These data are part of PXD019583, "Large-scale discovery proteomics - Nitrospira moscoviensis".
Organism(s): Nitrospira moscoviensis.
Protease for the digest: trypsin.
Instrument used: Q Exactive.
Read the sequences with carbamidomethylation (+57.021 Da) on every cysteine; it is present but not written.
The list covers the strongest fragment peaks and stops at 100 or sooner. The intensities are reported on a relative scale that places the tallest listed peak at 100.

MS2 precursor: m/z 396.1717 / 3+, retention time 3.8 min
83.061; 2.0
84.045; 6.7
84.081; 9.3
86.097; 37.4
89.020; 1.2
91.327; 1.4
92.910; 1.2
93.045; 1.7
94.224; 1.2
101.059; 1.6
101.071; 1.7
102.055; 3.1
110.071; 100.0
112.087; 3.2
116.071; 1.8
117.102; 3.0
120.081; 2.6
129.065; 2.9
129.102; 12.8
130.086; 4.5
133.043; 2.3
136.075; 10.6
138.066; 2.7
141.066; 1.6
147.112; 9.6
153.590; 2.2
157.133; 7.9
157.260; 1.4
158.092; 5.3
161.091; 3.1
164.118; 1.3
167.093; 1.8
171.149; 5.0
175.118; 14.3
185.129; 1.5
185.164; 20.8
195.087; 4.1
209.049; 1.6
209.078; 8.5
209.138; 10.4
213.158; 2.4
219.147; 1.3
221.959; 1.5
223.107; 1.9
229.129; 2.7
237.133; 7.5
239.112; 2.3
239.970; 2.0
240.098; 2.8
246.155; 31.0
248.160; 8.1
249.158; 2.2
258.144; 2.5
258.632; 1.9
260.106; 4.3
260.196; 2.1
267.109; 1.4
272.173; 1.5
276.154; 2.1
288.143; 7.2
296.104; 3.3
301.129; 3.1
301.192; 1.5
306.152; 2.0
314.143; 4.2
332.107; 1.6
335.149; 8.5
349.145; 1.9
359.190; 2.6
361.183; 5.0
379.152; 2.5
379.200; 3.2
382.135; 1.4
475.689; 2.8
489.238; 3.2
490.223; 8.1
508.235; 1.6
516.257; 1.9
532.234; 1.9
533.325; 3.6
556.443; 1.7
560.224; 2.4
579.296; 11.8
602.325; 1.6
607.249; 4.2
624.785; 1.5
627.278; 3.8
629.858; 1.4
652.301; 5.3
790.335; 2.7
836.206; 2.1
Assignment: HVCYHEDAR
Confidence: 99%
Elemental formula: C49H71N17O16S | Precursor error: -4.4 ppm | Intensity explained: 48% | Bond coverage: 7 of 8 | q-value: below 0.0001 | Protein's organism: Nitrospira moscoviensis | Residues the ladder does not order: H1-V2
Fragment annotation: [(175.118, "y1"), (246.155, "y2"), (361.183, "y3"), (490.223, "y4"), (627.278, "y5"), (314.143, "y5(2+)"), (790.335, "y6"), (475.689, "y7(2+)"), (237.133, "b2"), (560.224, "b4"), (349.145, "b5(2+)"), (158.092, "y1-NH3"), (229.129, "y2-NH3"), (379.152, "b3-H2O"), (209.138, "a2"), (239.112, "internal HE-CO"), (260.106, "internal VC"), (267.109, "internal HE"), (301.129, "internal YH"), (382.135, "internal HED"), (84.045, "imm E-H2O"), (102.055, "imm E"), (110.071, "imm H"), (112.087, "imm R-NH3"), (133.043, "imm C(cam)"), (136.075, "imm Y")]